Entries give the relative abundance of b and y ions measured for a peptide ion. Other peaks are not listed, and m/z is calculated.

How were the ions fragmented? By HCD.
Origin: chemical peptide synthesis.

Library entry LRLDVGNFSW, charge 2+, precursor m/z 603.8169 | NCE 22
205.097	84	y1
270.192	4	b2
292.129	81	y2
383.277	1	b3
384.722	3	b7(2+)
439.198	11	y3
458.256	17	b8(2+)
498.303	7	b4
501.772	32	b9(2+)
553.241	1	y4
597.372	17	b5
610.262	6	y5
654.393	6	b6
709.330	3	y6
768.436	34	b7
915.505	89	b8
937.441	3	y8
1002.537	100	b9
1093.542	1	y9

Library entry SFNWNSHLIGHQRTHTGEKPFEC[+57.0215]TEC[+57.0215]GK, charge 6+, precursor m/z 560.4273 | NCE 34
147.113	28	y1
204.134	23	y2
235.108	23	b2
364.165	41	y3
493.208	13	y4
560.278	100	b14(3+)
564.228	22	y9(2+)
594.255	19	y5
594.259	19	y15(3+)
605.964	17	b15(3+)
628.276	9	y10(2+)
753.672	17	y19(3+)
791.367	21	y20(3+)
829.062	9	y21(3+)
883.328	11	y7
908.443	7	b15(2+)
1030.397	8	y8
1127.450	17	y9

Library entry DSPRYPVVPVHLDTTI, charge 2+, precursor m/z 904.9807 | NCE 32
233.150	4	y2
300.119	3	b3
449.224	4	y4
456.220	11	b4
457.740	5	b8(2+)
506.267	13	b9(2+)
555.801	2	b10(2+)
562.308	22	y5
619.283	7	b5
624.330	67	b11(2+)
680.872	38	b12(2+)
699.367	31	y6
738.386	75	b13(2+)
788.910	21	b14(2+)
803.951	6	y14(2+)
815.405	18	b7
839.433	8	b15(2+)
847.467	18	y15(2+)
895.488	36	y8
914.473	100	b8
994.557	4	y9
1011.526	2	b9
1110.594	76	b10
1190.678	4	y11
1247.653	12	b11

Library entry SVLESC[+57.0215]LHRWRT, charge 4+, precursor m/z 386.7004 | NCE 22
120.066	5	y1
187.108	15	b2
372.522	3	y8(3+)
378.207	3	y5(2+)
415.537	4	y9(3+)
434.749	3	y6(2+)
453.231	63	y10(3+)
514.764	6	y7(2+)
558.280	100	y8(2+)
622.801	68	y9(2+)

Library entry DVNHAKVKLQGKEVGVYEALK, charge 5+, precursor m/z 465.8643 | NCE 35
147.113	100	y1
166.121	2	y3(2+)
215.103	19	b2
233.606	1	b4(2+)
260.197	51	y2
312.174	35	y5(2+)
329.146	3	b3
331.234	78	y3
333.172	1	b6(2+)
361.708	3	y6(2+)
382.706	1	b7(2+)
440.258	3	b12(3+)
446.754	11	b8(2+)
460.277	90	y4
466.204	7	b4
483.272	6	b13(3+)
503.296	11	b9(2+)
516.295	9	b14(3+)
535.302	20	b15(3+)
537.242	8	b5
554.326	5	y15(3+)
567.325	7	b10(2+)
568.322	10	y10(2+)
568.325	10	b16(3+)
595.836	4	b11(2+)
620.703	3	y17(3+)
623.340	83	y5
659.883	6	b12(2+)
666.390	3	y18(3+)
717.404	4	y13(2+)
722.408	7	y6
724.404	10	b13(2+)
764.405	4	b7
773.939	4	b14(2+)
779.430	15	y7
781.451	3	y14(2+)
802.449	18	b15(2+)
851.984	3	b16(2+)
878.498	2	y8

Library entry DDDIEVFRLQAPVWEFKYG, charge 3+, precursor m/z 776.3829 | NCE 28
231.061	19	b2
239.103	11	y2
346.088	97	b3
367.198	12	y3
459.172	18	b4
513.258	30	y8(2+)
514.266	18	y4
588.215	12	b5
651.820	9	b11(2+)
747.399	17	y12(2+)
820.933	33	y13(2+)
829.388	35	y6
870.467	41	y14(2+)
934.988	100	y15(2+)
991.530	18	y16(2+)
1025.509	32	y8
1049.044	12	y17(2+)
1302.632	10	b11

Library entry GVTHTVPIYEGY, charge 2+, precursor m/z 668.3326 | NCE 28
157.097	1	b2
182.081	97	y1
239.103	100	y2
258.145	1	b3
298.164	1	b6(2+)
346.690	15	b7(2+)
368.145	16	y3
395.204	8	b4
403.232	3	b8(2+)
484.764	13	b9(2+)
496.251	24	b5
531.209	17	y4
577.796	3	b11(2+)
595.320	84	b6
644.293	1	y5
692.373	5	b7
741.345	18	y6
805.457	56	b8
840.414	1	y7
968.520	24	b9
1078.520	1	y9
1097.563	22	b10
1154.584	11	b11
1179.568	1	y10

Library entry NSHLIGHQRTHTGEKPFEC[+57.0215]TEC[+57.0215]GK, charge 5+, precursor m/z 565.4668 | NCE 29
147.113	1	y1
202.082	1	b2
204.134	1	y2
339.141	1	b3
364.165	2	y3
377.647	1	y6(2+)
380.198	1	b7(2+)
427.890	1	b11(3+)
452.225	1	b4
493.208	2	y4
560.577	2	y14(3+)
564.228	1	y9(2+)
566.292	100	b15(3+)
594.255	3	y5
594.259	3	y15(3+)
641.332	1	b11(2+)
688.979	3	y17(3+)
721.308	2	y12(2+)
753.672	1	y19(3+)
754.286	2	y6
771.832	1	y13(2+)

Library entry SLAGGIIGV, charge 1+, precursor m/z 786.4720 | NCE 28
118.086	1	y1
175.108	1	y2
201.123	5	b2
272.160	5	b3
288.192	15	y3
329.182	4	b4
386.203	50	b5
401.276	4	y4
458.297	2	y5
499.287	100	b6
515.319	3	y6
586.356	7	y7
612.372	28	b7
669.393	8	b8
699.440	1	y8

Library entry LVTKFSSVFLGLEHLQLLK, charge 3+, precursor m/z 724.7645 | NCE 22
147.113	34	y1
213.160	31	b2
260.197	10	y2
314.207	15	b3
373.281	8	y3
376.245	14	y6(2+)
497.308	7	y8(2+)
501.340	9	y4
505.289	11	b9(2+)
525.819	23	y9(2+)
561.832	10	b10(2+)
582.361	19	y10(2+)
590.342	18	b11(2+)
614.424	14	y5
646.884	10	b12(2+)
655.895	17	y11(2+)
711.406	12	b13(2+)
751.482	34	y6
779.935	21	b14(2+)
792.461	40	y14(2+)
836.477	23	b15(2+)
862.503	31	b8
865.996	100	y15(2+)
880.525	28	y7
900.506	30	b16(2+)
930.043	27	y16(2+)
957.048	38	b17(2+)
980.567	97	y17(2+)
1009.572	22	b9
1013.590	68	b18(2+)
1050.631	57	y9
1122.656	12	b10
1179.677	12	b11

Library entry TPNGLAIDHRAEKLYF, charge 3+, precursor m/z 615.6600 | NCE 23
166.086	30	y1
199.108	8	b2
313.151	1	b3
329.150	7	y2
370.172	2	b4
463.758	1	y7(2+)
532.288	100	y8(2+)
538.286	2	b10(2+)
554.293	3	b6
589.801	3	y9(2+)
646.343	4	y10(2+)
667.377	2	b7
681.862	16	y11(2+)
702.373	4	b13(2+)
738.404	3	y12(2+)
758.915	6	b14(2+)
766.915	13	y13(2+)
782.404	27	b8
823.936	19	y14(2+)
840.447	21	b15(2+)

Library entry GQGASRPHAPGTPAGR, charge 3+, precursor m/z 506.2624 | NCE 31
175.119	1	y1
186.087	13	b2
200.619	1	y4(2+)
243.109	3	b3
303.178	1	y3
314.146	1	b4
328.180	20	y7(2+)
363.698	2	y8(2+)
396.199	11	b8(2+)
400.230	10	y4
431.718	12	b9(2+)
432.228	5	y9(2+)
480.244	1	b10(2+)
480.754	1	y10(2+)
501.278	2	y5
508.755	1	b11(2+)
557.279	1	b6
558.299	7	y6
558.805	1	y11(2+)
602.321	9	y12(2+)
637.839	9	y13(2+)
655.352	37	y7
666.350	100	y14(2+)
726.389	3	y8
791.391	4	b8
862.428	11	b9
863.448	4	y9
960.501	2	y10

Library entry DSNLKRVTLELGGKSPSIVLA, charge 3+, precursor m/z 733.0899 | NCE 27
203.139	55	y2
302.207	5	y3
317.109	2	b3
457.756	2	b8(2+)
514.298	6	b9(2+)
578.820	13	b10(2+)
635.362	18	b11(2+)
663.872	4	b12(2+)
714.389	7	b6
756.431	12	b14(2+)
799.947	13	b15(2+)
813.458	3	b7
820.491	2	y16(2+)
884.538	3	y17(2+)
891.989	11	b17(2+)
928.546	8	y10
948.531	52	b18(2+)
998.065	100	b19(2+)
1041.618	3	y20(2+)
1041.630	3	y11
1054.607	3	b20(2+)
1156.632	3	b10
1269.716	2	b11

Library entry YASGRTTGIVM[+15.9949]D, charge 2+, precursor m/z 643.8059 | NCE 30
134.045	4	y1
235.108	19	b2
281.080	100	y2
322.140	2	b3
380.149	38	y3
397.693	2	b8(2+)
454.235	7	b9(2+)
493.233	2	y4
503.769	8	b10(2+)
535.262	3	b5
550.254	2	y5
577.287	6	b11(2+)
636.310	3	b6
737.358	7	b7
794.379	11	b8
907.463	77	b9
908.451	28	y8
965.472	4	y9
1006.532	86	b10
1052.504	23	y10
1123.541	5	y11